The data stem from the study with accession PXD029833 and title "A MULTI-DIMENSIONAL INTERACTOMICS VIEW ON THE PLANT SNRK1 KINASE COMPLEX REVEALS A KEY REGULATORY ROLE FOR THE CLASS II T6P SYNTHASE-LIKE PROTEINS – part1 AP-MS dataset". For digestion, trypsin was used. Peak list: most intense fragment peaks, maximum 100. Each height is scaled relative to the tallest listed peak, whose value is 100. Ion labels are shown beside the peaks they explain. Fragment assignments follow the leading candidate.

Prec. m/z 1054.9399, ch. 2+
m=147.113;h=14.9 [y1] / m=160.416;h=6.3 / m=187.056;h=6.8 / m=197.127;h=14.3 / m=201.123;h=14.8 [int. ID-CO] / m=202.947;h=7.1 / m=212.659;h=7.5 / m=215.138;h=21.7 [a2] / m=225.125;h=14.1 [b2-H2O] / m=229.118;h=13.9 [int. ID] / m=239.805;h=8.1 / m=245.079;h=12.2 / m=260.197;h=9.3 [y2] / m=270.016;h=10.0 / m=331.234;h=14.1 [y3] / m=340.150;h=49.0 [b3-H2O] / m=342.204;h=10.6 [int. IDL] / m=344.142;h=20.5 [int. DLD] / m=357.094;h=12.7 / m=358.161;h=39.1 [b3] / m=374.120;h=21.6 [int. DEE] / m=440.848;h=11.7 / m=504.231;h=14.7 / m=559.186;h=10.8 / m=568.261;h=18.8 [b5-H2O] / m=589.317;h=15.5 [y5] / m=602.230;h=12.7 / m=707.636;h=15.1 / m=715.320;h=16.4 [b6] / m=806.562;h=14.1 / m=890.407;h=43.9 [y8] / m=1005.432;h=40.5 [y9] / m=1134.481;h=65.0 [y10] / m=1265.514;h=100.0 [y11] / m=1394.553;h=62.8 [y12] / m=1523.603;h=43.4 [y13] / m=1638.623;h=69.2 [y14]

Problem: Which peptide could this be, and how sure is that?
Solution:
- EIDLDEEMEDGDEEEAIK (prob. 99%)

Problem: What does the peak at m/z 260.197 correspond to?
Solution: The annotation at m/z 260.197 is y2, which stands for the last 2 residues (IK), charge 1+.

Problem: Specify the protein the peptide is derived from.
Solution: FCS-Like Zinc finger 10 (FLZ10, Q9LYE4), residues 306 to 323; the same sequence is also encoded elsewhere (other genes: 2).

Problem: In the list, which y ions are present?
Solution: y1, y2, y3, y5, y8, y9, y10, y11, y12, y13 and y14.

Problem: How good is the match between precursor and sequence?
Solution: The mass error is +1.2 ppm, as the calculated m/z is 1054.9386.